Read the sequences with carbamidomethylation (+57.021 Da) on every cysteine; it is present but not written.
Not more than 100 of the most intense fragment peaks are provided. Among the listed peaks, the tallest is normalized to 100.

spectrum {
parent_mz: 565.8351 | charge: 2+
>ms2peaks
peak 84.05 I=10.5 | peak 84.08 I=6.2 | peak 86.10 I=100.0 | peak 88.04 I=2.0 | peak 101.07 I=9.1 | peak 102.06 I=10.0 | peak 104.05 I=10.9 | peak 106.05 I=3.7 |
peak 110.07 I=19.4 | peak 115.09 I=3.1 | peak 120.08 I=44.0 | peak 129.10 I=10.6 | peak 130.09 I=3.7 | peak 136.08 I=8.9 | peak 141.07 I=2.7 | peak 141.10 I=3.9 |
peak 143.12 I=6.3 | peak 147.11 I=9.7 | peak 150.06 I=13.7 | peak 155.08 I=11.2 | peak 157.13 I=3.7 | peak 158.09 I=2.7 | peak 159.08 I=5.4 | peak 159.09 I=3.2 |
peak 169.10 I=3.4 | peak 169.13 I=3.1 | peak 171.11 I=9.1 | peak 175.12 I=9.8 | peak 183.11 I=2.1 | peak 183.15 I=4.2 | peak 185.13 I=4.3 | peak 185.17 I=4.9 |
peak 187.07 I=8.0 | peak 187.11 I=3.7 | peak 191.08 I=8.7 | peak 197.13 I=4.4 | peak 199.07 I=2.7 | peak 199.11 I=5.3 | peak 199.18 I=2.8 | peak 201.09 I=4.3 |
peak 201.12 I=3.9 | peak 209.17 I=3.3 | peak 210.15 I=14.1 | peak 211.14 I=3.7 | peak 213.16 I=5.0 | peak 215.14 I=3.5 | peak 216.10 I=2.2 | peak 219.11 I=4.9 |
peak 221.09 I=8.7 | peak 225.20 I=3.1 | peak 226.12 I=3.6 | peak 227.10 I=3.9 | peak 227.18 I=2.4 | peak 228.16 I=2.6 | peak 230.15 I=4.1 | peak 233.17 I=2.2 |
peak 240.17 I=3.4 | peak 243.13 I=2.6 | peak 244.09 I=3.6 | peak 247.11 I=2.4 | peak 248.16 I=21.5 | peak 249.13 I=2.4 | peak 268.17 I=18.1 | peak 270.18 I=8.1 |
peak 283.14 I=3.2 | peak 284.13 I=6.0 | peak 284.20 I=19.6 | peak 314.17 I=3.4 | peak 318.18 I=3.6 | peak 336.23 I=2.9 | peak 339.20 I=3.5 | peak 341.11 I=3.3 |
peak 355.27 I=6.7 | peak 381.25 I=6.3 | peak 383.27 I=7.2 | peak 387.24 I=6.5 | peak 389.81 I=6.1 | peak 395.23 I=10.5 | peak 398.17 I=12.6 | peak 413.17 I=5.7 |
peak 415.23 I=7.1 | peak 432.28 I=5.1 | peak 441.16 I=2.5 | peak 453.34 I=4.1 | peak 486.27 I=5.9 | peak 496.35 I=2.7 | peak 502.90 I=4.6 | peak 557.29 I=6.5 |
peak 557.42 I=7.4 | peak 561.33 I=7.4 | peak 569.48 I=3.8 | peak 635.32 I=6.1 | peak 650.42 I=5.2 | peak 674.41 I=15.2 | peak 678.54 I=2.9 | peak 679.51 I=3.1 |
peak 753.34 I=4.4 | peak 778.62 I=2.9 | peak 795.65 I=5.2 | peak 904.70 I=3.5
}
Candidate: LGLVIPGLFAM
P(correct): 80%
Next best: another sequence or form 20%
Neutral mass: 1129.656 Da
Assigned peaks: 86.10 [immonium L/I], 120.08 [immonium F], 284.20 [b3], 268.17 [int. IPG], 150.06 [y1], 104.05 [immonium M], 171.11 [b2], 221.09 [y2], 270.18 [int. GLV], 383.27 [b4], 415.23 [int. PGLF], 355.27 [a4], 381.25 [int. IPGL], 143.12 [a2], 635.32 [y6], 486.27 [int. PGLFA], 650.42 [b7], 318.18 [int. GLF], 496.35 [b5]

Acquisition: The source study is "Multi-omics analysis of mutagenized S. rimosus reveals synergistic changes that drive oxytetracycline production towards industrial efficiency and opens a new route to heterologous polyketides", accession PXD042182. The analysed material came from Streptomyces rimosus subsp. rimosus. Sample conditions: material: cells. The sample was digested using trypsin. Mass spectrometer used: Q Exactive HF. These are deconvoluted peaks, so an ion of higher charge, the precursor included, can appear at its 1+ m/z.